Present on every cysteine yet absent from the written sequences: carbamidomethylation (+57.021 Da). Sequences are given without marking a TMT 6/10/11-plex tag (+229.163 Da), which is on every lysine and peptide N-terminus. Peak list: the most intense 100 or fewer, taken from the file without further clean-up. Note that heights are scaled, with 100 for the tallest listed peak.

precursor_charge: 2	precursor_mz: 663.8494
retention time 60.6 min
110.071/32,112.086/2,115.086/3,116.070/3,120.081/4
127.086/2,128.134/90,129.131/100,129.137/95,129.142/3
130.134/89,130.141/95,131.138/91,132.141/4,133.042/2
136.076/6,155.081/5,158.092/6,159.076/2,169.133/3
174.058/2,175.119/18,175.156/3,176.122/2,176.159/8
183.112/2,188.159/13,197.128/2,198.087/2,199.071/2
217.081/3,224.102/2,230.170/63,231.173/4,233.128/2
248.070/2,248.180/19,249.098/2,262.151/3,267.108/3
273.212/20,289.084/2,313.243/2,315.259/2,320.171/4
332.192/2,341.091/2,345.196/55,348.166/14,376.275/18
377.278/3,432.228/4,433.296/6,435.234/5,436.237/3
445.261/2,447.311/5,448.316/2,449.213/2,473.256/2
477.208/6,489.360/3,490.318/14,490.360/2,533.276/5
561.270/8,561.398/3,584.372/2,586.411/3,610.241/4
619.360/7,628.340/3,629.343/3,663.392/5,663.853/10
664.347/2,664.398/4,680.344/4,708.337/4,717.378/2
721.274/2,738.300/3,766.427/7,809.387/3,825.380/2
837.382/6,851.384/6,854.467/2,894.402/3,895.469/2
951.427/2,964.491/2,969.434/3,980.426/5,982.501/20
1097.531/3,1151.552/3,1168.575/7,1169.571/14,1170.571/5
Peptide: N[+0.9840]SEFEGGK (0.99)
Modified residues: deamidation on N1; Molecular formula: C52[13C]8H93N11[15N]2O20; Mass error: -2.0 ppm; Matched intensity: 72%; Bonds covered: 7 of 7; Taxon: Homo sapiens; Residues the ladder does not order: none
Annotation:
120.081 imm F
128.134 reporter ion
129.131 reporter ion
129.137 reporter ion
129.142 reporter ion
130.134 reporter ion
130.141 reporter ion
131.138 reporter ion
132.141 reporter ion isotope
230.170 cleaved tag
231.173 cleaved tag isotope
345.196 b1
376.275 y1
377.278 y1 isotope
432.228 b2
433.296 y2
490.318 y3
533.276 a3
561.270 b3
619.360 y4
663.853 p++
680.344 a4
708.337 b4
766.427 y5
809.387 a5
837.382 b5
894.402 b6
895.469 y6
951.427 b7
964.491 y7-H2O
982.501 y7

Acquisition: Source organism: Homo sapiens. Digestion was done with trypsin. Measurements were performed with Q Exactive as the instrument.